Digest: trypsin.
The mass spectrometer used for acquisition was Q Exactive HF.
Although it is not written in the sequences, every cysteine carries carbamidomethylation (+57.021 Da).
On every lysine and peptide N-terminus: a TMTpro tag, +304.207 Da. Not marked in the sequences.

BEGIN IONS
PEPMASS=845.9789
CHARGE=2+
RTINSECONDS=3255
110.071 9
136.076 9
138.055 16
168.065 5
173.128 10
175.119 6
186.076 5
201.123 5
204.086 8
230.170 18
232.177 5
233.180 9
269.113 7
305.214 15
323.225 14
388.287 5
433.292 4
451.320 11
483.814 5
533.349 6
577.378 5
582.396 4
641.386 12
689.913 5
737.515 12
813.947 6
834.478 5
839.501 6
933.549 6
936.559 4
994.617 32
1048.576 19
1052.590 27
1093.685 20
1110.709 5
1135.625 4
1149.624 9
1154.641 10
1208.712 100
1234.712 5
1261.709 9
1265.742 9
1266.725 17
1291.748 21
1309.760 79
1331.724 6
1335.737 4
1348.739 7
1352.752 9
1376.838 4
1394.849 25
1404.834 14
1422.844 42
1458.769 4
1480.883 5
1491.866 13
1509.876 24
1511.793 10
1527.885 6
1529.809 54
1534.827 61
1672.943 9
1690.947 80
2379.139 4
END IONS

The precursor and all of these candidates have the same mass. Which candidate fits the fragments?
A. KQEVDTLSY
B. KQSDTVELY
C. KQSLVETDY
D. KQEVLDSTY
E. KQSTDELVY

A.

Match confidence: 0.99
Matched peaks: 1208.712: b5, 1690.947: precursor, 1309.760: b6, 1422.844: b7, 994.617: b3, 1394.849: a7, 1509.876: b8, 1291.748: b6-H2O, 1093.685: b4, 305.214: intact tag, 1404.834: b7-H2O, 1491.866: b8-H2O, 737.515: b1, 136.076: immonium Y, 269.113: y2